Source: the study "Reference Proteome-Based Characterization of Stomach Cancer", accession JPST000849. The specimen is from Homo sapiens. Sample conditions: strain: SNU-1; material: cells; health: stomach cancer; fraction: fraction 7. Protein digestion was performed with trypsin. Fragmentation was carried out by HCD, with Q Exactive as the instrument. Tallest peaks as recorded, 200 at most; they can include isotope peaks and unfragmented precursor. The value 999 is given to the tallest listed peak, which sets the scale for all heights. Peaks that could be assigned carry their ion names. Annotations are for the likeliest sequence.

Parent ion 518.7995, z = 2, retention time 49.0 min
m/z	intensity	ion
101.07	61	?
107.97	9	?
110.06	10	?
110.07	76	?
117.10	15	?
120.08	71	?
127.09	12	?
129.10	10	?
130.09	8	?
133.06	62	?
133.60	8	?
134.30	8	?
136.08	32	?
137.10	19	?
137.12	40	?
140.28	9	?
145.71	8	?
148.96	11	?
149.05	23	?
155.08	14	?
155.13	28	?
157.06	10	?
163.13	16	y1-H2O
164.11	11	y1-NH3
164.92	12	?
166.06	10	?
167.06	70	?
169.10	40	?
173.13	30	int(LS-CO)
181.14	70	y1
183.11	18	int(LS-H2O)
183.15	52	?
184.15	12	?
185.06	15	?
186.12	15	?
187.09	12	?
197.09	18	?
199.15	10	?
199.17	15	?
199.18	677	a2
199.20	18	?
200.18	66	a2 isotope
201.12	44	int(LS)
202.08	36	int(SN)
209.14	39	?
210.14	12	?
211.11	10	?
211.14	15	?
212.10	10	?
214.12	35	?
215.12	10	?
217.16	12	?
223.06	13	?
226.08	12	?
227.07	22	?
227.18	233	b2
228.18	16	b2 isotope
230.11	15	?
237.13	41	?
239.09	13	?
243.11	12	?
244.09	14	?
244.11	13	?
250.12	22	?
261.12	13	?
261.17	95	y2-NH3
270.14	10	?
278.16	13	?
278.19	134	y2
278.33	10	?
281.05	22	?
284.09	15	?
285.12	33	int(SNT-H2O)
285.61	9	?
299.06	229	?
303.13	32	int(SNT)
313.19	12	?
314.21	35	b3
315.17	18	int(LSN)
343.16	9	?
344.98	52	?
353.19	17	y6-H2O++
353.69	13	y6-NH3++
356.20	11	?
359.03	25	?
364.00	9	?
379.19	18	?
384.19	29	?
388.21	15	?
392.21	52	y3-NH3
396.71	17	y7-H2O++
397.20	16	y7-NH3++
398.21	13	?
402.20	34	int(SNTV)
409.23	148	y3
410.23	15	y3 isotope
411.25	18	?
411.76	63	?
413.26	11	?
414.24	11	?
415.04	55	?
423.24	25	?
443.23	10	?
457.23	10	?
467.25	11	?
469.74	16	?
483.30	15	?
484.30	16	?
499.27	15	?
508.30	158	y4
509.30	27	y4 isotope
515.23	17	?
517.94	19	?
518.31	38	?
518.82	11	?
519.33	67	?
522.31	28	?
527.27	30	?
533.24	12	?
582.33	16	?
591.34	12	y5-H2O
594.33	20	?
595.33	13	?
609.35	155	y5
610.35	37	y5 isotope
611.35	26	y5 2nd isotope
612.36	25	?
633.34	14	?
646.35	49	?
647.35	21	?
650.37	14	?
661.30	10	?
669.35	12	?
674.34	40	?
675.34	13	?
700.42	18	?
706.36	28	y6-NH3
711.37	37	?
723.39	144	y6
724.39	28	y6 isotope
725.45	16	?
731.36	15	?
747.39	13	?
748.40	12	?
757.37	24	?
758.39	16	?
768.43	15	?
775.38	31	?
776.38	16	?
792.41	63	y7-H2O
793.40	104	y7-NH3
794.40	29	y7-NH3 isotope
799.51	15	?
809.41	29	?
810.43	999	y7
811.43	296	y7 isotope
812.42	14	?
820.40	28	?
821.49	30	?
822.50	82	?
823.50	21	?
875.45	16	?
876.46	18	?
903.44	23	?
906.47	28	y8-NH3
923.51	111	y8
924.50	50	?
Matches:
1. LLSNTVMPR(+6) (0.99)
Elemental formula: C38[13C]6H79N13O13S; Theoretical neutral mass: 1035.5842 Da; Share of listed intensity explained: 58%; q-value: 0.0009; From protein: Catenin alpha-1 (CTNNA1, P35221); Protein positions: 578-586; Residues whose order the peaks leave open: none